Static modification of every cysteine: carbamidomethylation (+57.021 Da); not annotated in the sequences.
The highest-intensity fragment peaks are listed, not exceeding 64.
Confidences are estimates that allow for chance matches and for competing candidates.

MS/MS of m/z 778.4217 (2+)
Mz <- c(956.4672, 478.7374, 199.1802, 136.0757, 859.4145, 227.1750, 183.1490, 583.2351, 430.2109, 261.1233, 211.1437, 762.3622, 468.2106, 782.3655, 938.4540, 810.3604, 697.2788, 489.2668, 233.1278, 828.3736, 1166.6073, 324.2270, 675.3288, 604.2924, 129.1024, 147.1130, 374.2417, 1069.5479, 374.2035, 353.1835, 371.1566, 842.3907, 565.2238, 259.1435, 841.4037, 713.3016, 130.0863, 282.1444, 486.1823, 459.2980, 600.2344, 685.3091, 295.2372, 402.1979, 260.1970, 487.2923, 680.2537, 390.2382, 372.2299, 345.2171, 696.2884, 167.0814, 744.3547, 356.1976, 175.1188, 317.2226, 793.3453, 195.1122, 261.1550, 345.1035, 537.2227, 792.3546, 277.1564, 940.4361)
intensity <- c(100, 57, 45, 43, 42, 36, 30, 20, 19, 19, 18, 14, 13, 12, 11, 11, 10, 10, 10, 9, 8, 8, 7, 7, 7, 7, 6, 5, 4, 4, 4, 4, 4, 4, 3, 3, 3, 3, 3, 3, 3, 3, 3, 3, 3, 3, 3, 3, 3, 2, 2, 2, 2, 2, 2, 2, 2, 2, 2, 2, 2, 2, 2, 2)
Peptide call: LLYPLPPSADDNLK (firm)
Calculated monoisotopic mass: 1554.8294 Da
Matched intensity: 85%
Bonds covered: 12 of 13
Measured neutral mass: 1554.829 Da
Annotation:
* 956.4672 = y9
* 478.7374 = y9++
* 199.1802 = a2
* 136.0757 = imm(Y)
* 859.4145 = y8
* 227.1750 = b2
* 183.1490 = internal-PL-CO
* 583.2351 = internal-PPSADD
* 430.2109 = y8++
* 261.1233 = internal-YP
* 211.1437 = internal-PL
* 762.3622 = y7
* 468.2106 = internal-PPSAD
* 938.4540 = y9-H2O
* 489.2668 = y4
* 233.1278 = internal-YP-CO
* 1166.6073 = y11
* 675.3288 = y6
* 604.2924 = y5
* 129.1024 = y1-H2O
* 147.1130 = y1
* 374.2417 = y3
* 1069.5479 = y10
* 353.1835 = internal-PPSA
* 371.1566 = internal-PSAD
* 842.3907 = y8-NH3
* 841.4037 = y8-H2O
* 130.0863 = y1-NH3
* 282.1444 = internal-PPS
* 486.1823 = internal-PSADD
* 459.2980 = a4
* 260.1970 = y2
* 487.2923 = b4
* 390.2382 = b3
* 372.2299 = b3-H2O
* 744.3547 = y7-H2O
* 195.1122 = internal-PP
* 345.1035 = internal-DDN
* 277.1564 = internal-LY

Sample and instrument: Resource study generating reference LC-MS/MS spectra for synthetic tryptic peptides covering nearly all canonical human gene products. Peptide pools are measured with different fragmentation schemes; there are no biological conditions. Sample conditions: run type: standard. Fragmented by HCD. These are synthetic peptides, not a digest.